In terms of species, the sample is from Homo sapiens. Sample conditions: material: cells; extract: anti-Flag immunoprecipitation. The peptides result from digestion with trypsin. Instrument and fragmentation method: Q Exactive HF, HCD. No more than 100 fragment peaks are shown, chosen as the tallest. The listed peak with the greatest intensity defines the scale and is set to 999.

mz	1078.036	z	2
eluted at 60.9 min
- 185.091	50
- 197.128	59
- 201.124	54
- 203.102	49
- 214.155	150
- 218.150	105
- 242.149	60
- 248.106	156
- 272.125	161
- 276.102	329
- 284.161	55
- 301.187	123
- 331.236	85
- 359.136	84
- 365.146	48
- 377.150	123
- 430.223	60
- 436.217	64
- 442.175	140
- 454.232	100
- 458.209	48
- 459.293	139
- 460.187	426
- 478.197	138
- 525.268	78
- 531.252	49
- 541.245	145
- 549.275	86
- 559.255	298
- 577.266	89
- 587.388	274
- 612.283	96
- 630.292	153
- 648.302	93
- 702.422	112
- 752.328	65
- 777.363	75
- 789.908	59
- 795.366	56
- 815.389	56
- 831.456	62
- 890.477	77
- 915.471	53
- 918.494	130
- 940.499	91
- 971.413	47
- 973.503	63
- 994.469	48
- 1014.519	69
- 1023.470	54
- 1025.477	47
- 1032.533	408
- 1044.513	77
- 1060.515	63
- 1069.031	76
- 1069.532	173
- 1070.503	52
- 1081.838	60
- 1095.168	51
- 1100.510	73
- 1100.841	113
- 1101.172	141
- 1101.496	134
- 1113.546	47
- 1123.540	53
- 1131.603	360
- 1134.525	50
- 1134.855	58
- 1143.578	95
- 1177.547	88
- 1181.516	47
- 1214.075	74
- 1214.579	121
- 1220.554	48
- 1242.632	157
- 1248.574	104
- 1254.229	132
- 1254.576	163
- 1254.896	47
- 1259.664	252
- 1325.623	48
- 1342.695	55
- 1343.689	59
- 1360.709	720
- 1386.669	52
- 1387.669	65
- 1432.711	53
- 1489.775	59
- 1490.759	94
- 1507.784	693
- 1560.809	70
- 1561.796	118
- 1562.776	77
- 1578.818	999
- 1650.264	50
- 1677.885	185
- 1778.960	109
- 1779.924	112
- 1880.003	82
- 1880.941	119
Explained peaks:
  185.091 internal TT-H2O
  201.124 y2-NH3
  203.102 internal TT
  218.150 y2
  242.149 internal GAL
  248.106 a2
  276.102 b2
  331.236 y3
  359.136 b3-H2O
  377.150 b3
  459.293 y5
  460.187 b4-H2O
  478.197 b4
  549.275 a5
  559.255 b5-H2O
  577.266 b5
  587.388 y6
  630.292 b6-H2O
  648.302 b6
  702.422 y7
  777.363 b7-H2O
  789.908 y15++
  795.366 b7
  831.456 y8
  918.494 y9
  940.499 y18++
  1014.519 y10-H2O
  1032.533 y10
  1069.031 parent-H2O++
  1069.532 parent-NH3++
  1123.540 b10
  1131.603 y11
  1220.554 b11-NH3
  1242.632 y12-NH3
  1259.664 y12
  1342.695 y13-H2O
  1343.689 y13-NH3
  1360.709 y13
  1489.775 y14-H2O
  1490.759 y14-NH3
  1507.784 y14
  1560.809 y15-H2O
  1561.796 y15-NH3
  1578.818 y15
  1677.885 y16
  1880.003 y18
Call: TC(pam)TTVAFTQVNSEDKGALAK
Assignment confidence: 0.75
Observed mass: 2154.057 Da